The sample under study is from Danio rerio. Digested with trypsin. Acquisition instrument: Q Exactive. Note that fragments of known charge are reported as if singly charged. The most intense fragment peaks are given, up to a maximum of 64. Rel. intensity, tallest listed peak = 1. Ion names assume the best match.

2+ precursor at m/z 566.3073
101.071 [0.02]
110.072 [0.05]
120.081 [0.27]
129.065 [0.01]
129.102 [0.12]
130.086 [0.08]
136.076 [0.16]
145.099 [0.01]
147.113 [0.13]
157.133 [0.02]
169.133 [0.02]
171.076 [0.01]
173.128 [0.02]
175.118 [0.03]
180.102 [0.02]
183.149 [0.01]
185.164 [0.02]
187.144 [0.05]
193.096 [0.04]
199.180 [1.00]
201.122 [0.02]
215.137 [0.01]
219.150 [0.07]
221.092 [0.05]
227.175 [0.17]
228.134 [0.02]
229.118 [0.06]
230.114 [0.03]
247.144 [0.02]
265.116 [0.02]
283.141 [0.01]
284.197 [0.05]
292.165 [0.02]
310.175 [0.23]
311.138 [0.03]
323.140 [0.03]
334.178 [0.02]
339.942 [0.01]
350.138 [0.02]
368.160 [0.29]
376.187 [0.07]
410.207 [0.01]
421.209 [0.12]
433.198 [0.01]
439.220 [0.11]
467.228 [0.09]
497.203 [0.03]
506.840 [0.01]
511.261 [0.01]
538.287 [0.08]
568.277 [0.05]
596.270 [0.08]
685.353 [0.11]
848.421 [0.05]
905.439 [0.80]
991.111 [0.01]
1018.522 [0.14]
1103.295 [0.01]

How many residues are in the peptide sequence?
Residues: 9.

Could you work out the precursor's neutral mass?
The expression (m/z − 1.00728) × 2 evaluates to 1130.600 Da.

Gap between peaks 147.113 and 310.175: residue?
The match is tyrosine (Y): gap 163.062, residue mass 163.063.

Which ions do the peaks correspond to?
147.11,y1
310.18,y2
439.22,y3
538.29,y4
685.35,y5
848.42,y6
905.44,y7
1018.52,y8
227.18,b2
284.20,b3
129.10,y1-H2O
130.09,y1-NH3
292.17,y2-H2O
421.21,y3-H2O
334.18,y5-H2O++
199.18,a2
193.10,int(GY-CO)
201.12,int(VE-CO)
219.15,int(FV-CO)
221.09,int(GY)
229.12,int(VE)
247.14,int(FV)
283.14,int(YF-CO)
311.14,int(YF)
368.16,int(GYF)
376.19,int(FVE)
410.21,int(YFV)
467.23,int(GYFV)
120.08,immonium F
136.08,immonium Y

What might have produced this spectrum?
IIGYFVEYK
Estimated confidence: near certain, 99%

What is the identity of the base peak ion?
The signal at m/z 199.180 corresponds to a2, namely the first 2 residues (II), charge 1+, minus CO.

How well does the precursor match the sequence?
The computed m/z is 566.3079; the error is therefore -1.0 ppm.